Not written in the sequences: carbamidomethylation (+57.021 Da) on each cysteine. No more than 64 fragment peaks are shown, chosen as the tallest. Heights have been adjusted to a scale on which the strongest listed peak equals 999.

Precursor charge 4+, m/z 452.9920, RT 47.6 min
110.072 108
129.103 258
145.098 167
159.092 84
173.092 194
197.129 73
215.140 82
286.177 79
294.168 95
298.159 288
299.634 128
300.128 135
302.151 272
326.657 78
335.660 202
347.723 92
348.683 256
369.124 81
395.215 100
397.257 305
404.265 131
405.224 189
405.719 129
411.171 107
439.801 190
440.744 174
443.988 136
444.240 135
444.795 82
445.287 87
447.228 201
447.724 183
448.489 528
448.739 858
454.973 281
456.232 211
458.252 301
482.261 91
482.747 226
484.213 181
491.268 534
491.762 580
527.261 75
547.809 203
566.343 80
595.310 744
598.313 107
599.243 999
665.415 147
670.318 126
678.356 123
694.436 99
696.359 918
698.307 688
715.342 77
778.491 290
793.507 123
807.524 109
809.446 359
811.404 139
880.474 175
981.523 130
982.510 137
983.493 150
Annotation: 302.151 y2, 458.252 y3, 595.310 y4, 298.159 y4^2+, 696.359 y5, 348.683 y5^2+, 809.446 y6, 405.224 y6^2+, 880.474 y7, 440.744 y7^2+, 294.168 y7^3+, 981.523 y8, 491.268 y8^2+, 547.809 y9^2+, 715.342 b6, 482.261 y8-H2O^2+, 484.213 b4-NH3, 599.243 b5-NH3, 299.634 b5-H2O^2+, 300.128 b5-NH3^2+, 698.307 b6-NH3, 811.404 b7-NH3, 456.232 b8-H2O^2+, 448.489 p-H2O^4+, 448.739 p-NH3^4+, 145.098 internal TA-CO, 173.092 internal TA, 197.129 internal IT-H2O, 215.140 internal IT, 286.177 internal ITA, 395.215 internal THR, 110.072 H immonium, 159.092 W immonium
Suggested sequence: QTDRDVITALTHRPW
Probability: 99%
Calculated mass: 1807.9329 Da
Bond coverage: 8 of 14
Protein match: Glycerophosphodiester phosphodiesterase 1 (GDE1, Q9NZC3)
Residues: 215-229
Species: Homo sapiens
Measured neutral mass: 1807.939 Da

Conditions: The analysed material came from Homo sapiens. The experiment used HCD for fragmentation.